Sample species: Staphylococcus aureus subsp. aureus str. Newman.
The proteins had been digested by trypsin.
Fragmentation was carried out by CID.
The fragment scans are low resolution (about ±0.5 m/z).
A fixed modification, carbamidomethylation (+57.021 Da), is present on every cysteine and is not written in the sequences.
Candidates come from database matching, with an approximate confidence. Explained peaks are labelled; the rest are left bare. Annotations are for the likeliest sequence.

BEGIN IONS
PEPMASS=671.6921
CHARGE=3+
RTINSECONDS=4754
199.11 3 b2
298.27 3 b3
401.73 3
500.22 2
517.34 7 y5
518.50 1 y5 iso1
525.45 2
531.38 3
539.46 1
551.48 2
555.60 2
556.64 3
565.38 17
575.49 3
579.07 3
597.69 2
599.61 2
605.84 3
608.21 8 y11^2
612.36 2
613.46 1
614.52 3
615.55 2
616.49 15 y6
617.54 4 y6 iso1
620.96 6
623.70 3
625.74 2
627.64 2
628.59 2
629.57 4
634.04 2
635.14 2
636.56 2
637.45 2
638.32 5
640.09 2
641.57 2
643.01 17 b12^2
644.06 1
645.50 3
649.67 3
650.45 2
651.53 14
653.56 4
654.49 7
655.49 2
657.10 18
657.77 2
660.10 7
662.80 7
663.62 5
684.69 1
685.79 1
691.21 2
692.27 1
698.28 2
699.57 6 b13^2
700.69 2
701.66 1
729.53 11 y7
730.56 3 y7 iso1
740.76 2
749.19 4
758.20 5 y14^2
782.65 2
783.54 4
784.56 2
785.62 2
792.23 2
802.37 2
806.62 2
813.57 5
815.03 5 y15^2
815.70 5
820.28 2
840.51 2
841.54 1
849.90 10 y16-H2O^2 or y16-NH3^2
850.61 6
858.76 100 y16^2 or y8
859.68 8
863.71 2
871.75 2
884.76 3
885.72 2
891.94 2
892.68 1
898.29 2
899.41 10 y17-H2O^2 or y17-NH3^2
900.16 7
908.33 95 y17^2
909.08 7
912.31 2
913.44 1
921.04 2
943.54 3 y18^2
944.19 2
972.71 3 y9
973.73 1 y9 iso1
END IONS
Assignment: (+26)-TAVSNNADNKNELVSLAVK - probable
Precursor mass error: +0.3 ppm
Intensity explained: 55%
Protein match: Small ribosomal subunit protein bS20 (rpsT, A6QHC8)
Protein positions: 37-55
Organism: Staphylococcus aureus
Precursor neutral mass: 2012.054 Da
Order taken from the database: N6-D8, N9-K10, N11-E12, S15-K19